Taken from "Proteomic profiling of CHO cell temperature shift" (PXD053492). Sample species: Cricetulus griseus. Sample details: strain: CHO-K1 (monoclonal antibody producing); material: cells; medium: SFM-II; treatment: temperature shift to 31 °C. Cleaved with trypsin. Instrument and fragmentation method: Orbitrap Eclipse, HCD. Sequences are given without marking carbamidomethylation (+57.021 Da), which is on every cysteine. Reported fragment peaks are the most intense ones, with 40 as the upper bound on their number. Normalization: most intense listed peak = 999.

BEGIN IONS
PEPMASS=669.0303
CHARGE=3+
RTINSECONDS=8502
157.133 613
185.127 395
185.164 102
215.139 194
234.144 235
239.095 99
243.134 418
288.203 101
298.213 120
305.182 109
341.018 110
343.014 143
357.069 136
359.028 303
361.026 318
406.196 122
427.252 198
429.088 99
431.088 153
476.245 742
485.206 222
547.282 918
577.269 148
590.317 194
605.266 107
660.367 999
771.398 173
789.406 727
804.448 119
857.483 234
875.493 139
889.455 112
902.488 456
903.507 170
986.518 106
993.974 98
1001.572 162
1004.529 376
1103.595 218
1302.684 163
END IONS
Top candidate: AILEYLTAEVLELAGNASK, probability 99%
Mods: none | Precursor error: -4.4 ppm | Share of listed intensity explained: 77% | Backbone bonds with an ion: 15 of 18 | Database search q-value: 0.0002 | Specificity: one end was not made by the enzyme
Annotated peaks: 157.13 (a2), 185.13 (b2), 215.14 (internal-LT), 234.14 (y2), 243.13 (internal-LE), 298.21 (b3), 305.18 (y3), 406.20 (internal-LEY), 427.25 (b4), 476.25 (y5), 547.28 (y6), 590.32 (b5), 660.37 (y7), 771.40 (y8-18), 789.41 (y8), 804.45 (b7), 857.48 (b8-18), 875.49 (b8), 902.49 (y9), 986.52 (b9-18), 1001.57 (y10), 1004.53 (b9), 1103.60 (b10), 1302.68 (y13)